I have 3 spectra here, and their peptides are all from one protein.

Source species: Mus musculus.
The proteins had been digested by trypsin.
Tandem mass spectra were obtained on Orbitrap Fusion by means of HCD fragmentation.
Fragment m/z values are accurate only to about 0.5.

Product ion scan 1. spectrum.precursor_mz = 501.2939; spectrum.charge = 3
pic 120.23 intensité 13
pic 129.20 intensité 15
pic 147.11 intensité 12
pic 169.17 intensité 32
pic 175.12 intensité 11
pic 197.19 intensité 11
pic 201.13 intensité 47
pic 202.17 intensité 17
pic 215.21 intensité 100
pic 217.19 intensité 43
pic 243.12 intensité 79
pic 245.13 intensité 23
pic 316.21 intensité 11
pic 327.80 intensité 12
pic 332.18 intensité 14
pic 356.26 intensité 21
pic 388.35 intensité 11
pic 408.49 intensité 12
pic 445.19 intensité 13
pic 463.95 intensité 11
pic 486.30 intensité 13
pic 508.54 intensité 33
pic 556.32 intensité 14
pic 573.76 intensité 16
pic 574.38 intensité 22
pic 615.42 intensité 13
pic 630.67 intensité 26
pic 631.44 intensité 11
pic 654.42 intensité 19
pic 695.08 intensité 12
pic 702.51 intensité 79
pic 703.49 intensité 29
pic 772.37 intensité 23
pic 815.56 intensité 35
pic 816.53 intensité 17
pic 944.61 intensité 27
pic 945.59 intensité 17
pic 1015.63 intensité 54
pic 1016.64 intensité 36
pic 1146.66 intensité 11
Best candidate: LELMAEISNLKLK
Assignment confidence: 0.99
Identified fragments:
- y1, 147.11
- y3, 388.35
- y5, 615.42
- y6, 702.51
- y7, 815.56
- y7++, 408.49
- y8, 944.61
- y9, 1015.63
- y9++, 508.54
- y10, 1146.66
- y10++, 573.76
- y11++, 630.67
- y12++, 695.08
- b2, 243.12
- b3, 356.26
- y1-H2O, 129.20
- a2, 215.21
- y12+++ or y8-H2O++, 463.95
- y6 isotope, 703.49
- y7 isotope, 816.53
- y8 isotope, 945.59
- y9 isotope, 1016.64

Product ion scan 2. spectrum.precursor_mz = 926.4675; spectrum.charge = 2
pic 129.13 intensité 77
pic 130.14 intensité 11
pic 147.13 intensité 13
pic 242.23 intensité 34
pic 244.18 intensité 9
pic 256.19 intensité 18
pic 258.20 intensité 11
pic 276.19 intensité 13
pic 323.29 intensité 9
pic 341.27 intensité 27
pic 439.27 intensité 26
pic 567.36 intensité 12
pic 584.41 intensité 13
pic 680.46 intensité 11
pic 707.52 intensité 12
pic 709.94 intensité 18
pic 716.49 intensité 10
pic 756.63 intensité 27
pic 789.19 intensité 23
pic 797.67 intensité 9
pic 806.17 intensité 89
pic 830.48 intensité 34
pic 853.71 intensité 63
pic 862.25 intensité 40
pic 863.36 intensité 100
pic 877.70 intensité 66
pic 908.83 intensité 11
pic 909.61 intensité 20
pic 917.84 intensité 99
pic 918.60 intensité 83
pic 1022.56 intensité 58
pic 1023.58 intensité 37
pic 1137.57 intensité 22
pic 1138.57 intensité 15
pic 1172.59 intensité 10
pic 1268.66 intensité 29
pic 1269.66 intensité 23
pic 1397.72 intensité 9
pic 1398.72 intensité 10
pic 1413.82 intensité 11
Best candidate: LKVNEMDGERLQYEK
Assignment confidence: 0.99
Identified fragments:
- y1, 147.13
- y2, 276.19
- y3, 439.27
- y5, 680.46
- y8, 1022.56
- y9, 1137.57
- y10, 1268.66
- y11, 1397.72
- y12++, 756.63
- y13++, 806.17
- b2, 242.23
- b3, 341.27
- b5, 584.41
- b7, 830.48
- b10, 1172.59
- b12, 1413.82
- b12++, 707.52
- b13++, 789.19
- b14++, 853.71
- y1-H2O, 129.13
- y2-H2O, 258.20
- b3-H2O, 323.29
- y4 or b5-NH3, 567.36
- p-H2O++, 917.84
- y8 isotope, 1023.58
- y9 isotope, 1138.57
- y10 isotope, 1269.66

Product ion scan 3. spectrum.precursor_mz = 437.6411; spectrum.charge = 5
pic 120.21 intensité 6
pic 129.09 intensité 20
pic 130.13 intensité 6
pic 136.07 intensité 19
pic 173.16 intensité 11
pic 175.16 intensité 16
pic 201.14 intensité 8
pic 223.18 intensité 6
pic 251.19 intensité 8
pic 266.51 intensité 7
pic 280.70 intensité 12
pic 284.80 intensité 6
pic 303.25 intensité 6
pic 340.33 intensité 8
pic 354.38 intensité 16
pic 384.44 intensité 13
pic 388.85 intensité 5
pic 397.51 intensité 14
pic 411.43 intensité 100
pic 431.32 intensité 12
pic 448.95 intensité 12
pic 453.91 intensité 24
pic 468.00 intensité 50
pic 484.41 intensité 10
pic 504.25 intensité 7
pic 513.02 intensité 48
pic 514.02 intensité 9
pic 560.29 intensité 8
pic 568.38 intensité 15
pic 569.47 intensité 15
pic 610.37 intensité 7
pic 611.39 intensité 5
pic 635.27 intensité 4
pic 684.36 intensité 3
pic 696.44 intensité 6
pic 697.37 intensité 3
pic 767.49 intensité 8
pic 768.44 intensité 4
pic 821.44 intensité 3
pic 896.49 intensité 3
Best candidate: HLATHFNLLIGAEAQHQKR
Assignment confidence: 0.99
Identified fragments:
- y1, 175.16
- y2, 303.25
- y3, 431.32
- y4, 568.38
- y4++, 284.80
- y5, 696.44
- y6, 767.49
- y6++, 384.44
- y7, 896.49
- y7++, 448.95
- y8++, 484.41
- y9++, 513.02
- y10++, 569.47
- b2, 251.19
- b5, 560.29
- b5++, 280.70
- b6++, 354.38
- b7, 821.44
- b7++, 411.43
- b8++, 468.00
- a2, 223.18
- imm(F), 120.21
- y5 isotope, 697.37
- y6 isotope, 768.44

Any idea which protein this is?
Liprin-beta-1 (Ppfibp1, Q8C8U0).

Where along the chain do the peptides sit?
LELMAEISNLKLK (170-182), LKVNEMDGERLQYEK (212-226), HLATHFNLLIGAEAQHQKR (824-842).

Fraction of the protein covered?
Residue count: 47 covered of 969 total (5%).